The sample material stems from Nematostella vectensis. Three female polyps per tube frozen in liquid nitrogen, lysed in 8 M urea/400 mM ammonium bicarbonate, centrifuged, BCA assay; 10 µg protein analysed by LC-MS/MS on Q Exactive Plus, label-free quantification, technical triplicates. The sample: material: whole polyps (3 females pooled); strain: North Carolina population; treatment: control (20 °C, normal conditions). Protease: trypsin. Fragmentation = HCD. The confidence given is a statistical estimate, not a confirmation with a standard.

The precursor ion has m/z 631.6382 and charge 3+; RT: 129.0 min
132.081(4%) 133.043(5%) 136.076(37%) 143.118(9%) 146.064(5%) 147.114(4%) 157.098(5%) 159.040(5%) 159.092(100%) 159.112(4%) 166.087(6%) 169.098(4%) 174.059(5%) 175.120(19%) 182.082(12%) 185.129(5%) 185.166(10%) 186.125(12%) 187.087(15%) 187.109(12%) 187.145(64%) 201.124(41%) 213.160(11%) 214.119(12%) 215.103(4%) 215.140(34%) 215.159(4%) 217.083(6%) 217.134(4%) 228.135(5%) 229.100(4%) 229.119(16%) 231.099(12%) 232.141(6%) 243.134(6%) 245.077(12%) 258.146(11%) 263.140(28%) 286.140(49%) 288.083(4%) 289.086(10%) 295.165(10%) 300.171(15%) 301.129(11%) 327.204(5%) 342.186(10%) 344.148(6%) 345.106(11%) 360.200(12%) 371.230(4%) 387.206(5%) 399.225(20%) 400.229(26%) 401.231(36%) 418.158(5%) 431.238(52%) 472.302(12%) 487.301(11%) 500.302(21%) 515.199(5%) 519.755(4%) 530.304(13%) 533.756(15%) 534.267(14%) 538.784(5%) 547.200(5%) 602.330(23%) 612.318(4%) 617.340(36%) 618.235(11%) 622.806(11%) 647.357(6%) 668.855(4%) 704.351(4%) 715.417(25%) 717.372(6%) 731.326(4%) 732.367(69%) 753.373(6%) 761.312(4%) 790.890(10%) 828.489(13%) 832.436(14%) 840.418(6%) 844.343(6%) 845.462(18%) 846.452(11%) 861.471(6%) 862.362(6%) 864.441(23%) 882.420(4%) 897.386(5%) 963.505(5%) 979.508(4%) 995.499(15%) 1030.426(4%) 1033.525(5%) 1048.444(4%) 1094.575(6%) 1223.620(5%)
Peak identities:
- 175.120: y1+ +R
- 232.141: y2+ +G
- 360.200: y3+ +Q
- 431.238: y4+ +A
- 530.304: y5+ +V
- 617.340: y6+ +S
- 732.367: y7+ +D
- 845.462: y8+ +L
- 157.098: b2+ +VG
- 761.312: b7+
- 862.362: b8+ +T
- 1048.444: b9+ +W
- 300.171: y6-H2O++
- 515.199: b5-H2O+
- 844.343: b8-H2O+
- 1030.426: b9-H2O+
- 258.146: int SVA
- 133.043: immonium C(cam)
- 159.092: immonium W
Call: VGC(cam)DTLDTWLDSVAQGR [99%]
Modified residues: carbamidomethylation on C3
Chemical formula: C79H125N23O29S
Calculated monoisotopic mass: 1891.8734 Da
Precursor mass error: +10.2 ppm
Explained intensity: 29%
Bonds covered: 11 of 16
Protein's organism: Nematostella vectensis
Observed mass: 1891.893 Da